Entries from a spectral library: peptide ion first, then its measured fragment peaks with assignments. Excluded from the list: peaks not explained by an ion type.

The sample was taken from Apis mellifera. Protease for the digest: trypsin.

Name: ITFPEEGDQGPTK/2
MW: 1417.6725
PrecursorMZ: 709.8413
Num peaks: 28
86.097 96 imm(L/I)
120.083 999 imm(F)
129.103 50 y1-H2O+
147.115 95 y1+
187.151 134 a2+
197.126 292 b2-H2O+
215.142 97 b2+
227.107 191 internal PE
245.132 44 internal FP
327.208 28 y3-H2O+
344.201 55 b3-H2O+
345.210 174 y3+
384.227 50 y4-H2O+
402.237 110 y4+
513.267 197 y5-NH3+
520.235 47 y10-H2O++
529.240 732 y10++
529.750 121 y10++ iso1
530.273 92 y5+
602.781 165 y11++
628.306 48 y6-NH3+
702.336 254 y7+
813.389 43 y8-H2O+
831.381 231 y8+
960.425 142 y9+
1057.479 694 y10+
1204.549 96 y11+
1305.569 59 y12+
Confidence: 0.99

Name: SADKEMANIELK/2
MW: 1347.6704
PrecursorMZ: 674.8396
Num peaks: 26
84.081 500 imm(K-NH3)
86.096 989 imm(L/I)
129.101 999 y1-H2O+
130.090 684 y1-NH3+
131.082 234 a2+
147.118 440 y1+
260.195 853 y2+
357.179 107 internal NIE
371.228 255 y3-H2O+
389.239 191 y3+
424.186 222 b8++
503.244 84 a5+
513.239 99 b5-H2O+
531.243 175 b5+
538.294 164 y9++
595.813 70 y10++
616.343 187 y5+
665.842 395 p-H2O++
687.399 185 y6+
733.328 70 b7+
818.442 335 y7+
847.333 130 b8+
947.488 317 y8+
1075.588 90 y9+
1089.489 127 b10+
1190.601 158 y10+
Confidence: 0.99

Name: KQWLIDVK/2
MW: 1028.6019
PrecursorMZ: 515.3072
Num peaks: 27
72.083 182 imm(V)
84.081 827 imm(K-NH3)
86.097 244 imm(L/I)
101.107 53 a1+
129.101 999 y1-H2O+
130.087 332 y1-NH3+
147.113 392 y1+
159.089 35 imm(W)
228.172 47 y2-H2O+
239.155 108 b2-H2O+
240.135 187 b2-NH3+
246.180 419 y2+
257.159 106 b2+
342.199 93 internal LID
344.182 32 y3-NH3+
361.206 98 y3+
428.229 183 internal QWL
528.275 58 internal WLID
538.298 33 b4-H2O+
539.308 39 b4-NH3+
556.322 92 b4+
587.383 61 y5+
669.413 74 b5+
773.445 110 y6+
784.435 72 b6+
884.482 46 y7-NH3+
901.503 70 y7+
Confidence: 0.99

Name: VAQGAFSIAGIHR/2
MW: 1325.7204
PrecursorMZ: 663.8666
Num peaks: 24
86.096 572 imm(L/I)
101.072 875 imm(Q)
120.083 605 imm(F)
143.114 427 a2+
171.110 352 b2+
175.115 684 y1+
186.087 448 internal QG
200.107 846 internal AQ
257.126 543 internal AQG
294.164 274 y2-H2O+
299.173 236 b3+
312.175 398 y2+
325.189 299 y6-NH3++
409.217 220 b5-H2O+
553.316 846 y5+
569.811 597 y11-H2O++
570.312 755 y11-NH3++
614.345 224 y12++
654.848 245 p-H2O++
753.441 858 y7+
900.507 999 y8+
1010.541 236 y10-H2O+
1028.560 858 y10+
1029.547 245 y10+ iso1
Confidence: 0.99

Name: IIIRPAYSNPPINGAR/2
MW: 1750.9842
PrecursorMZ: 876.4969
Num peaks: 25
70.065 715 imm(P)
86.100 421 a1+
112.088 310 imm(R-NH3)
175.120 652 y1+
199.177 999 a2+
227.178 994 b2+
228.151 279 y2-H2O+
322.238 237 b3-H2O+
400.183 363 y4-NH3+
496.369 741 b4+
505.778 273 b9-H2O++
627.361 321 y6+
628.807 526 y12++
706.861 210 y13++
707.374 195 y7-NH3+
724.412 910 y7+
753.938 216 b14++
763.431 321 y14++
827.531 189 b7+
868.004 294 p-NH3++
896.556 242 b8-H2O+
914.560 305 b8+
1011.587 195 b9-NH3+
1028.588 694 b9+
1256.641 736 y12+
Confidence: 0.99

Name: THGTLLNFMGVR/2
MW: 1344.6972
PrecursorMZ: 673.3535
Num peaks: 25
72.081 47 imm(V)
86.097 160 imm(L/I)
110.069 323 imm(H)
175.117 132 y1+
195.087 689 internal HG
211.117 160 a2+
239.117 999 b2+
296.141 158 b3+
314.189 44 y3-NH3+
331.213 43 y3+
379.178 135 b4-H2O+
397.180 78 b4+
510.269 50 b5+
609.305 96 y5+
613.814 119 y11-H2O++
614.339 44 y11-NH3++
622.827 267 y11++
664.842 59 p-NH3++
723.358 175 y6+
836.452 245 y7+
949.518 275 y8+
1050.574 253 y9+
1089.599 71 y10-H2O+
1090.580 93 y10-NH3+
1107.590 947 y10+
Confidence: 0.99